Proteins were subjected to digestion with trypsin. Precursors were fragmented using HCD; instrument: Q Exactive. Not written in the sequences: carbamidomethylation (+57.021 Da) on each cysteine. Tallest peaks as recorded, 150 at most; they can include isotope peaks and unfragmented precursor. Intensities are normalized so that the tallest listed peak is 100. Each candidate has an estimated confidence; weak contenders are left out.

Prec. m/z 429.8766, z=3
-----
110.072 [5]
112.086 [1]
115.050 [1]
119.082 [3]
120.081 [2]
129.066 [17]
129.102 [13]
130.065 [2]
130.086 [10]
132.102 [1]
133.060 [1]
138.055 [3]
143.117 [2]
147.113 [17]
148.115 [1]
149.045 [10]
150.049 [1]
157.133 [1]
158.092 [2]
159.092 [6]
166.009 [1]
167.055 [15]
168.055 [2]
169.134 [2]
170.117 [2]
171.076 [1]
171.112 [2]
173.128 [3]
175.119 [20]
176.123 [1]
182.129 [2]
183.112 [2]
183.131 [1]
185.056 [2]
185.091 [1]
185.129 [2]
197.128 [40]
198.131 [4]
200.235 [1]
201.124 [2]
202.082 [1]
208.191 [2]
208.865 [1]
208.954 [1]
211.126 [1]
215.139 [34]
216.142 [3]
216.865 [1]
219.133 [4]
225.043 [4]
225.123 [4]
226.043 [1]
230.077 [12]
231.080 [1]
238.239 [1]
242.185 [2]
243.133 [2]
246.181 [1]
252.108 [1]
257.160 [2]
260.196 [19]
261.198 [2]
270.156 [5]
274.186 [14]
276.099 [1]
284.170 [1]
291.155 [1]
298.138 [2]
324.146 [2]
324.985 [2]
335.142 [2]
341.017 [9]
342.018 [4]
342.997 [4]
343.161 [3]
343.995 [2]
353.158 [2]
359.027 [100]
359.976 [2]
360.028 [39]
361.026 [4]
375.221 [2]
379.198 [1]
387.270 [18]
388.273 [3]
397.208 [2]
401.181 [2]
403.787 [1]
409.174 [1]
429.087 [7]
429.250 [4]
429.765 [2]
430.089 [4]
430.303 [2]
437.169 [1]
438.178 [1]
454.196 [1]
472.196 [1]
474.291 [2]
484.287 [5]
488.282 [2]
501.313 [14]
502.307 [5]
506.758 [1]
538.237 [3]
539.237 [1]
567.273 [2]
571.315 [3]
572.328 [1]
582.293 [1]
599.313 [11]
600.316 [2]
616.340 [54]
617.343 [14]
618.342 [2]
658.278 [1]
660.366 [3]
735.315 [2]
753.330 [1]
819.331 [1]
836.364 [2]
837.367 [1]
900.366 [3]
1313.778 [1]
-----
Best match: GAM(ox)TNHWVDIK [0.90]
PTMs: oxidation on M3; Molecular formula: C56H86N16O17S; Calculated mass: 1286.6078 Da; Explained intensity: 15%; Bond coverage: 7 of 10; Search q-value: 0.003; Measured neutral mass: 1286.608 Da
What each peak is: 110.07 Imm-H; 129.07 b2; 129.10 y1-H2O; 130.09 y1-NH3; 147.11 y1; 148.12 y1+i; 159.09 Imm-W; 242.19 y2-H2O; 260.20 y2; 261.20 y2+i; 276.10 b3; 375.22 y3; 474.29 y4; 506.76 y8^2; 660.37 y5